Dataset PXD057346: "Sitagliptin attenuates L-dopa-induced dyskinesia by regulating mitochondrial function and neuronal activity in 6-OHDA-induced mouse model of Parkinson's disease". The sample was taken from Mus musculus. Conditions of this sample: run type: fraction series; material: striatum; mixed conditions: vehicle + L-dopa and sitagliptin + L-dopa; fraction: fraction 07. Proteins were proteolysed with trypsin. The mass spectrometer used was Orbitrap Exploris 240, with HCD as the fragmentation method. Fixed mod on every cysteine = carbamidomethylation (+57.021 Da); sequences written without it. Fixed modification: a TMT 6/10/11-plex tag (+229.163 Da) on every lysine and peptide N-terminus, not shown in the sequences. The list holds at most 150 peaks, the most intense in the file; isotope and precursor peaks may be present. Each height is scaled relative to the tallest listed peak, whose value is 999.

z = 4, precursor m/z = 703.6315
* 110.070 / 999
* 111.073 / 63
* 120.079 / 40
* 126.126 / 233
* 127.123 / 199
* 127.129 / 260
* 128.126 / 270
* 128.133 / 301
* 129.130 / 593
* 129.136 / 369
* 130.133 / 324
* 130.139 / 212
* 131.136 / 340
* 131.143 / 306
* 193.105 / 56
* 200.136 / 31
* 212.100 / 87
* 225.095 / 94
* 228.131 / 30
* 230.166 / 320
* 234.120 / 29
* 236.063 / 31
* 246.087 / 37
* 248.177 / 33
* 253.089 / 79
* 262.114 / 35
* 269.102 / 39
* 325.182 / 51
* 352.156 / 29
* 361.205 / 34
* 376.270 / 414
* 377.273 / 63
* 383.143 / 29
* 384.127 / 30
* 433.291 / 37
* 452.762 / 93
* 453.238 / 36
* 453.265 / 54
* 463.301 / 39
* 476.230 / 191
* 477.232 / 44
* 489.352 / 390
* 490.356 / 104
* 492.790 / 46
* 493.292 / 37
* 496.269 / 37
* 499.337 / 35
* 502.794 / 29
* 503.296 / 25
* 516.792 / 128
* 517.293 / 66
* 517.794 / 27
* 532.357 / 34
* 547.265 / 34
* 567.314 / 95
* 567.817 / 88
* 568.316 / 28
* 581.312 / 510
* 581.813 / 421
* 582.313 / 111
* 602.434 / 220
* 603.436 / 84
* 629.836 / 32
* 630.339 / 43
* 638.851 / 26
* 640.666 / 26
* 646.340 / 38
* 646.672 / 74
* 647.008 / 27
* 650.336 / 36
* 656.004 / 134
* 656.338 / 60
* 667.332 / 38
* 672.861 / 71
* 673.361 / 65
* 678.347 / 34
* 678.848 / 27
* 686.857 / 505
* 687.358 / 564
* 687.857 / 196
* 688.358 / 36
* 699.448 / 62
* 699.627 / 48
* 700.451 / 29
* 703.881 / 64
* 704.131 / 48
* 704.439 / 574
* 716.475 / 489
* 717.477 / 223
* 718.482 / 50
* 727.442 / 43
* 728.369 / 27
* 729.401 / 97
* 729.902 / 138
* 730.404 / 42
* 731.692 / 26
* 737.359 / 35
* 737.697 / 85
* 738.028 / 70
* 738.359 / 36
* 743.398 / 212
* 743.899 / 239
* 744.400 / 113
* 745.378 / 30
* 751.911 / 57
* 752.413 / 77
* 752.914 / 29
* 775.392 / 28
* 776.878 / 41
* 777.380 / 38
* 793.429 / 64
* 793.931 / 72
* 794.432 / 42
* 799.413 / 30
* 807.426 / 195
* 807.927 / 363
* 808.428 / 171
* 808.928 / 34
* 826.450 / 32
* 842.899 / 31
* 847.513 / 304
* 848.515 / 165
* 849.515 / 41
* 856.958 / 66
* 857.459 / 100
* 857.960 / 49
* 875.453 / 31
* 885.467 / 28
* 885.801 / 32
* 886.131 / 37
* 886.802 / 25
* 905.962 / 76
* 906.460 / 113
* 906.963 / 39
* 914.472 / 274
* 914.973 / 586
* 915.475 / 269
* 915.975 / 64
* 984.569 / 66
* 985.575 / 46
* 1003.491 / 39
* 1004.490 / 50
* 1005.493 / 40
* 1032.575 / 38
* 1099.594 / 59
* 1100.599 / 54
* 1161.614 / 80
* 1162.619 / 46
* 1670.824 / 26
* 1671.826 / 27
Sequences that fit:
1) MDAKQEPNLQVDHMNLLK - 99%
Mods: only the fixed ones; Molecular formula: C114[13C]12H210N29[15N]3O35S2; Monoisotopic mass: 2810.5391 Da; Mass error: -15.0 ppm; Intensity explained: 82%; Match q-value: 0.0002; From protein: Nucleobindin-1 (Nucb1, Q02819); Residues: 118-135; Taxon: Mus musculus; Measured neutral mass: 2810.497 Da; Order not fixed by the main ion series: none
Identified fragments: 376.270 is y1 +K | 489.352 is y2 +L | 602.434 is y3 +L | 716.475 is y4 +N | 847.513 is y5 +M | 984.569 is y6 +H | 492.790 is y6²⁺ | 1099.594 is y7 +D | 361.205 is b1 +M | 476.230 is b2 +D | 547.265 is b3 +A | 452.762 is b4²⁺ +K | 1032.575 is b5 +Q | 516.792 is b5²⁺ | 1161.614 is b6 +E | 581.312 is b6²⁺ | 629.836 is b7²⁺ +P | 686.857 is b8²⁺ +N | 743.398 is b9²⁺ +L | 807.426 is b10²⁺ +Q | 856.958 is b11²⁺ +V | 914.472 is b12²⁺ +D | 737.359 is b15³⁺ +HMN | 699.448 is y4-NH3 | 678.347 is b8-NH3²⁺ | 905.962 is b12-NH3²⁺ | 200.136 is internal NL-CO | 212.100 is internal PN | 225.095 is internal DH-CO | 228.131 is internal NL | 246.087 is internal MN | 253.089 is internal DH | 269.102 is internal HM | 325.182 is internal PNL | 352.156 is internal VDH | 383.143 is internal HMN | 384.127 is internal DHM | 453.238 is internal PNLQ | 667.332 is internal PNLQVD | 110.070 is immonium H | 230.166 is intact tag | 126.126 is reporter | 127.123 is reporter | 127.129 is reporter | 128.126 is reporter | 128.133 is reporter | 129.130 is reporter | 129.136 is reporter | 130.133 is reporter | 130.139 is reporter | 131.136 is reporter | 131.143 is reporter | 111.073 is immonium H iso1 | 377.273 is y1 iso1 | 453.265 is b4²⁺ iso1 | 477.232 is b2 iso1 | 490.356 is y2 iso1 | 493.292 is y6²⁺ iso1 | 517.293 is b5²⁺ iso1 | 517.794 is b5²⁺ iso2 | 581.813 is b6²⁺ iso1 | 582.313 is b6²⁺ iso2 | 603.436 is y3 iso1 | 630.339 is b7²⁺ iso1 | 678.848 is b8-NH3²⁺ iso1 | 687.358 is b8²⁺ iso1 | 687.857 is b8²⁺ iso2 | 688.358 is b8²⁺ iso3 | 700.451 is y4-NH3 iso1 | 717.477 is y4 iso1 | 718.482 is y4 iso2 | 737.697 is b15³⁺ iso1 | 738.028 is b15³⁺ iso2 | 738.359 is b15³⁺ iso3 | 743.899 is b9²⁺ iso1 | 744.400 is b9²⁺ iso2 | 807.927 is b10²⁺ iso1 | 808.428 is b10²⁺ iso2 | 808.928 is b10²⁺ iso3 | 848.515 is y5 iso1 | 849.515 is y5 iso2 | 857.459 is b11²⁺ iso1 | 857.960 is b11²⁺ iso2 | 906.460 is b12-NH3²⁺ iso1 | 906.963 is b12-NH3²⁺ iso2 | 914.973 is b12²⁺ iso1 | 915.475 is b12²⁺ iso2 | 915.975 is b12²⁺ iso3 | 985.575 is y6 iso1 | 1100.599 is y7 iso1 | 1162.619 is b6 iso1